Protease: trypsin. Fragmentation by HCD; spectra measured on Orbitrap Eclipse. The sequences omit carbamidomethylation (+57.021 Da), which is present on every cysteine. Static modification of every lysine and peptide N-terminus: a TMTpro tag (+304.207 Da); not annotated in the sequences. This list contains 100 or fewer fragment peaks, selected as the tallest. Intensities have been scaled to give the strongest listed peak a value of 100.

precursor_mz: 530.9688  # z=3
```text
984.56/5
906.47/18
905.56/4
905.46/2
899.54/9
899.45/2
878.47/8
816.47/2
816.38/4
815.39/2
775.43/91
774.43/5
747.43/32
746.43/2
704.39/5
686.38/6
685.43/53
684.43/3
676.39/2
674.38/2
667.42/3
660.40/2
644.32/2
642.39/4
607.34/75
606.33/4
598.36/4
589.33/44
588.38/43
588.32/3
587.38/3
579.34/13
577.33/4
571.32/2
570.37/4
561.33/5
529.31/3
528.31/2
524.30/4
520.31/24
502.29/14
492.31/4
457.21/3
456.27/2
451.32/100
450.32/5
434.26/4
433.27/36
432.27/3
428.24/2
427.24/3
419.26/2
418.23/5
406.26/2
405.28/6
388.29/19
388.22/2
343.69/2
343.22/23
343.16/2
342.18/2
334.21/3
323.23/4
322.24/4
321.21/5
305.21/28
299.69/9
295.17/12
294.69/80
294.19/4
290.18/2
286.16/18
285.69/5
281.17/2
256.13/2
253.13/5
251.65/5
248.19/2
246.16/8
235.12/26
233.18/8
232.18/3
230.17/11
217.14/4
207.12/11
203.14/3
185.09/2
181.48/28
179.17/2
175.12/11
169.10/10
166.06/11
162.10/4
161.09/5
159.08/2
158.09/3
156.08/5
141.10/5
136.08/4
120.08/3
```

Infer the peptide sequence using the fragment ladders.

Precursor m/z = 530.9688, charge = 3+, neutral mass = 1589.885 Da.

Take water plus a proton (19.018) as the start and read the y series from the C-terminus:
y1 451.32: +432.30 = K(+304.21)
y2 588.38: +137.06 = H
y3 685.43: +97.05 = P
y4 816.47: +131.04 = M
y6 984.56: +168.09 = a gap that may be A + P (this step gives no order)
Remainder from the last y ion to MH+: 606.33 = residues left unassigned

Beginning at a proton (1.007), read the b ions from the N-terminus:
b1 433.27: +432.26 = Q with the terminal +304.21
b2 520.31: +87.04 = S
b3 607.34: +87.03 = S
b4 704.39: +97.05 = P
b5 775.43: +71.04 = A
b6 906.47: +131.04 = M
End of the b ladder to MH+ - H2O: 666.41 = residues left unassigned

Matched to QSSPAMPHK, 1589.884 Da calc.

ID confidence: 99%
Assignments:
m/z 141.10: PA-CO internal
m/z 169.10: PA internal
m/z 185.09: SP internal
m/z 207.12: PH-CO internal
m/z 235.12: PH internal
m/z 256.13: SPA internal
m/z 294.69: y2²⁺
m/z 305.21: intact tag
m/z 343.16: SSPA internal
m/z 343.22: y3²⁺
m/z 405.28: a1
m/z 433.27: b1
m/z 451.32: y1
m/z 492.31: a2
m/z 502.29: b2-H2O
m/z 520.31: b2
m/z 570.37: y2-H2O
m/z 579.34: a3
m/z 588.38: y2
m/z 589.33: b3-H2O
m/z 607.34: b3
m/z 667.42: y3-H2O
m/z 676.39: a4
m/z 685.43: y3
m/z 686.38: b4-H2O
m/z 704.39: b4
m/z 747.43: a5
m/z 775.43: b5
m/z 816.47: y4
m/z 878.47: a6
m/z 906.47: b6
m/z 984.56: y6